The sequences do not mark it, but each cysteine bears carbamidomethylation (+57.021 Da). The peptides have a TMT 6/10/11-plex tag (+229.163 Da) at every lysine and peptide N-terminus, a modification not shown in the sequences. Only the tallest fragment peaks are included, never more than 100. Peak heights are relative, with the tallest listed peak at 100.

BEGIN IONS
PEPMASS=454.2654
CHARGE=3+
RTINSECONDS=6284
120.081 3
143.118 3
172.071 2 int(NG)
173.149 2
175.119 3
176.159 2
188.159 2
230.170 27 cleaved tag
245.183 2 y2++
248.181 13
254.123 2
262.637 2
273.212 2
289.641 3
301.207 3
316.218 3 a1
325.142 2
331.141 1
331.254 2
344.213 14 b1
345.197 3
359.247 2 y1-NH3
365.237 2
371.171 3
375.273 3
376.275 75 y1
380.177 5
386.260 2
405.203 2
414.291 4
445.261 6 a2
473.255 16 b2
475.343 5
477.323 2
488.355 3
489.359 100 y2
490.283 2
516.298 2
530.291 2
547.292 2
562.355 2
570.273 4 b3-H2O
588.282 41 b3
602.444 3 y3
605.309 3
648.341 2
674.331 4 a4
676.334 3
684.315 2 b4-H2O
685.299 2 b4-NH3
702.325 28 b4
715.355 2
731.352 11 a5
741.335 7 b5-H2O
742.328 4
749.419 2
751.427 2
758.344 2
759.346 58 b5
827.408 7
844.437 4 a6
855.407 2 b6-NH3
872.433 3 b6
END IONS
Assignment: NEDNGIIK 0.99
Modifications: only the fixed ones | Molecular formula: C53[13C]8H103N13[15N]2O19 | Precursor mass error: -1.5 ppm | Matched intensity: 78% | Bond coverage: 7 of 7 | Observed mass: 1359.774 Da | Cleavage: one end was not made by the enzyme | Order not fixed by the main ion series: none

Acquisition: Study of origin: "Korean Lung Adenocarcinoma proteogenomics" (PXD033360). Biological source: Homo sapiens. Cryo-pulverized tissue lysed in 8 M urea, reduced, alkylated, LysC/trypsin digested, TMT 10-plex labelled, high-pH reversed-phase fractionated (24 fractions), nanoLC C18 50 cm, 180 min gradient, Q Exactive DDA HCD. Sample conditions: material: lung tissue; clinical group: never-smoker lung adenocarcinoma without EGFR or ALK alteration; extract: tryptic peptides, high-pH reversed-phase fraction, global proteome; fraction: 2. Enzyme: trypsin. These are HCD spectra acquired on Q Exactive.